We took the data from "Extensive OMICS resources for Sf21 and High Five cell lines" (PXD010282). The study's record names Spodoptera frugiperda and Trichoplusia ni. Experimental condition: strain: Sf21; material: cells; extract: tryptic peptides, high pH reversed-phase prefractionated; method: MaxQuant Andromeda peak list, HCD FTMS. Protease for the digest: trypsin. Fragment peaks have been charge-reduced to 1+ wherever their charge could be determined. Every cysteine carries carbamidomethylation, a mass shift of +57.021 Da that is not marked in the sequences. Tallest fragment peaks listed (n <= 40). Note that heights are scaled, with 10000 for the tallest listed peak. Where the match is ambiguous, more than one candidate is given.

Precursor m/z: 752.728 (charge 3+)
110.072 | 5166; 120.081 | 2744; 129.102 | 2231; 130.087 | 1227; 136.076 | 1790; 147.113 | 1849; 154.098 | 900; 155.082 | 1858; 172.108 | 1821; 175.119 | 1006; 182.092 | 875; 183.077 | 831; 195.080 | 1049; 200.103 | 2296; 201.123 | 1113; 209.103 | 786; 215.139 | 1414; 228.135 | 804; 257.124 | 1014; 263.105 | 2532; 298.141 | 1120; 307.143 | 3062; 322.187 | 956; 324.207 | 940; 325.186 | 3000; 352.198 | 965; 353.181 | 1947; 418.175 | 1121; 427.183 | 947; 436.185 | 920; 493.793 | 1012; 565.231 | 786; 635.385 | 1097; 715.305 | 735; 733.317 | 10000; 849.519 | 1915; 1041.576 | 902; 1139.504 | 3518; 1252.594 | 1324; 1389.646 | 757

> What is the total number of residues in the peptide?
21 amino acid residues.

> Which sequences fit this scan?
QAGLITVLAHLGSYVPAEECK, 0.99

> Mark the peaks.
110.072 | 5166 [imm. H]; 120.081 | 2744 [?]; 129.102 | 2231 [y1-H2O]; 130.087 | 1227 [y1-NH3]; 136.076 | 1790 [imm. Y]; 147.113 | 1849 [y1]; 154.098 | 900 [?]; 155.082 | 1858 [?]; 172.108 | 1821 [a2]; 175.119 | 1006 [?]; 182.092 | 875 [b2-H2O]; 183.077 | 831 [b2-NH3]; 195.080 | 1049 [?]; 200.103 | 2296 [b2]; 201.123 | 1113 [internal-TV]; 209.103 | 786 [internal-AH]; 215.139 | 1414 [internal-IT]; 228.135 | 804 [?]; 257.124 | 1014 [b3]; 263.105 | 2532 [?]; 298.141 | 1120 [internal-PAE]; 307.143 | 3062 [y2]; 322.187 | 956 [internal-LAH]; 324.207 | 940 [?]; 325.186 | 3000 [?]; 352.198 | 965 [b4-H2O]; 353.181 | 1947 [b4-NH3]; 418.175 | 1121 [y3-H2O]; 427.183 | 947 [internal-PAEE]; 436.185 | 920 [y3]; 493.793 | 1012 [b10-H2O²⁺]; 565.231 | 786 [y4]; 635.385 | 1097 [?]; 715.305 | 735 [y6-H2O]; 733.317 | 10000 [y6]; 849.519 | 1915 [b9-H2O]; 1041.576 | 902 [?]; 1139.504 | 3518 [y10]; 1252.594 | 1324 [y11]; 1389.646 | 757 [y12]

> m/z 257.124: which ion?
Assignment for m/z 257.124: b3, i.e. the first 3 residues (QAG), charge 1+.

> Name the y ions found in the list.
y1, y2, y3, y4, y6, y10, y11 and y12.

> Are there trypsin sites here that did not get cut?
No missed sites.